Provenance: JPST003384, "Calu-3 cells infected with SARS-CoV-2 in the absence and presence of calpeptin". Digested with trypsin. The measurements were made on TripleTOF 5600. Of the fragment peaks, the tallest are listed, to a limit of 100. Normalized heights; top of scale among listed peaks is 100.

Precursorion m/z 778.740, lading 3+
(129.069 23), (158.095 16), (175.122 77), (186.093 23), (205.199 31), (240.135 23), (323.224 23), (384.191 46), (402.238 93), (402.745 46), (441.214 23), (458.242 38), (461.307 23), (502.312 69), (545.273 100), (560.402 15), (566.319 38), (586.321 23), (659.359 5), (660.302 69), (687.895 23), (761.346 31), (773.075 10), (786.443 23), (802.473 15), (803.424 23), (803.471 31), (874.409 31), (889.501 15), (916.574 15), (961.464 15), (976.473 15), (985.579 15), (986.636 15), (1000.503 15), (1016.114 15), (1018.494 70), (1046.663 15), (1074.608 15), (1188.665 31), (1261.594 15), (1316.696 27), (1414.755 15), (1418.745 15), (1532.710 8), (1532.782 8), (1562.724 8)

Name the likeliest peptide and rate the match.
(+304.21)-RVQDLSAGGQGSLTDSGPER, probability 0.99

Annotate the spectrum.
158.095 y1-NH3
175.122 y1
384.191 y3-NH3
402.238 b4++
441.214 y4-NH3
458.242 y4
461.307 b1
545.273 y5
566.319 b8++
586.321 b9-NH3++
660.302 y6
761.346 y7
773.075 parent-NH3+++
786.443 b4-NH3
803.471 b4
874.409 y8
961.464 y9
985.579 b6-H2O
1018.494 y10
1074.608 b7
1188.665 b9

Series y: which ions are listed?
y1, y4, y5, y6, y7, y8, y9 and y10.

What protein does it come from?
Alpha-taxilin (TXLNA, P40222), residues 484 to 503.

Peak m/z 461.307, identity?
m/z 461.307 = b1; the first residue (R), charge 1+.

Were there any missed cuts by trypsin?
1 left uncut: after R1.